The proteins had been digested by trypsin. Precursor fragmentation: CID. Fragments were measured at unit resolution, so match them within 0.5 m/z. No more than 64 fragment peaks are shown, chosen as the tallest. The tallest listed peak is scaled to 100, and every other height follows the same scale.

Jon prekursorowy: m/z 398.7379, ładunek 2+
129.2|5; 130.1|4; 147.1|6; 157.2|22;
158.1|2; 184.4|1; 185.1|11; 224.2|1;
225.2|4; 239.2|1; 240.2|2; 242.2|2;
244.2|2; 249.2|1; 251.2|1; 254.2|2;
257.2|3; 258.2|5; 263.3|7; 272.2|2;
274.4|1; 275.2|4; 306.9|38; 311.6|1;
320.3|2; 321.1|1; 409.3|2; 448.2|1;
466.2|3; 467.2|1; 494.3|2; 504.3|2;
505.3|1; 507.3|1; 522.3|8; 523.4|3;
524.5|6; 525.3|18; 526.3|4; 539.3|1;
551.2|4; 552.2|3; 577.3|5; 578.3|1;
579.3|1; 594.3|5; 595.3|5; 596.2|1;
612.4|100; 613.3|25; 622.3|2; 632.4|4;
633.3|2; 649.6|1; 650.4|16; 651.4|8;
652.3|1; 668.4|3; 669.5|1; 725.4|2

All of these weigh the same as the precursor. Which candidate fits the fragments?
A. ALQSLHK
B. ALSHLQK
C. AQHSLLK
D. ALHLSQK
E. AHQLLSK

B, which is ALSHLQK. Matched b and y ion counts: 7 for A, 12 for B, 3 for C, 8 for D and 4 for E.

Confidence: confident, 98%
Interpreted peaks: y5 612.4; y5^2 306.9; y5+i 613.3; a2 157.2; y4 525.3; b6 650.4; b2 185.1; b6+i 651.4; b5 522.3; y4^2 263.3; y1 147.1; y2-NH3 258.2; y5-NH3 595.3; y1-H2O 129.2; y5-H2O 594.3; y4+i 526.3; b6-H2O 632.4; y2 275.2; b5+i 523.4; y2-H2O 257.2; b3-H2O 254.2; y6 725.4; b3 272.2; a5 494.3; b4 409.3; y5-NH3+i 596.2